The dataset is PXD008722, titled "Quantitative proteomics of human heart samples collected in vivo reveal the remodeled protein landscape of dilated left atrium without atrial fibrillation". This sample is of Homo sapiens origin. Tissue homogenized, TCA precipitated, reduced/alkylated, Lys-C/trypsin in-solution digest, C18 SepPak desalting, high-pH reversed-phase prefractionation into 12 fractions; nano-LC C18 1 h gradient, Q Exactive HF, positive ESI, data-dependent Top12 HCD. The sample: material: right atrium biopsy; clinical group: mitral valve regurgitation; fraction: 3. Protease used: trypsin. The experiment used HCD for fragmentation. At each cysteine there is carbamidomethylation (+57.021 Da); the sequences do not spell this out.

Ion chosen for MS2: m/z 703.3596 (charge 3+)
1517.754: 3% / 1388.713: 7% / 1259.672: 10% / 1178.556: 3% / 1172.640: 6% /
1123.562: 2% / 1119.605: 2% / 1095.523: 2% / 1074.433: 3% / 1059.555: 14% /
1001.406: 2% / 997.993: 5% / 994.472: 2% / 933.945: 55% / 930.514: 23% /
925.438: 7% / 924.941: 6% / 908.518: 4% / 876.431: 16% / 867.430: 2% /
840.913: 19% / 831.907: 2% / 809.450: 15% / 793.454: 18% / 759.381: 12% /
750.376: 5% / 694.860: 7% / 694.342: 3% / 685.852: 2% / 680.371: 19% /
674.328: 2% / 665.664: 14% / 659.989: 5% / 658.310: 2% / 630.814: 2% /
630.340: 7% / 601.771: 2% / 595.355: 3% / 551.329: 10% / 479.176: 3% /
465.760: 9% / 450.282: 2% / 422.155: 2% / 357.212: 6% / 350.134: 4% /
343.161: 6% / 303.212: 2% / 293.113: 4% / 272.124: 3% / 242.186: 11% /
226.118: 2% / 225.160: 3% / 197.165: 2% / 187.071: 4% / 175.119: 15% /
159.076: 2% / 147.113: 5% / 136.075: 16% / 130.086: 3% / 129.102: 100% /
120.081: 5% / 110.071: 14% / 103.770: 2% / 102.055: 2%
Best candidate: LKN(+0.98)AYEESLEHLETFKR, probability 0.99
Elemental formula: C94H146N24O31; Calculated mass: 2107.0586 Da; Mass error: -0.8 ppm; Intensity explained: 69%; Cleavages seen: 16 of 16; Observed mass: 2107.057 Da
Explained peaks: 102.055 imm(E), 110.071 imm(H), 120.081 imm(F), 136.075 imm(Y), 159.076 int. N(+0.98)A-CO, 175.119 y1, 187.071 int. N(+0.98)A, 225.160 b2-NH3, 242.186 b2, 293.113 int. YE, 303.212 y2, 350.134 int. N(+0.98)AY, 357.212 b3, 422.155 int. YEE, 450.282 y3, 465.760 y7 2+, 479.176 int. N(+0.98)AYE, 551.329 y4, 630.340 y10 2+, 658.310 b11 2+, 665.664 y16 3+, 680.371 y5, 685.852 y11-H2O 2+, 694.860 y11 2+, 750.376 y12-H2O 2+, 759.381 y12 2+, 793.454 y6, 831.907 y13-H2O 2+, 840.913 y13 2+, 867.430 y14-H2O 2+, 876.431 y14 2+, 924.941 y15-H2O 2+, 925.438 y15-NH3 2+, 930.514 y7, 933.945 y15 2+, 997.993 y16 2+, 1059.555 y8, 1172.640 y9, 1178.556 b10, 1259.672 y10, 1388.713 y11, 1517.754 y12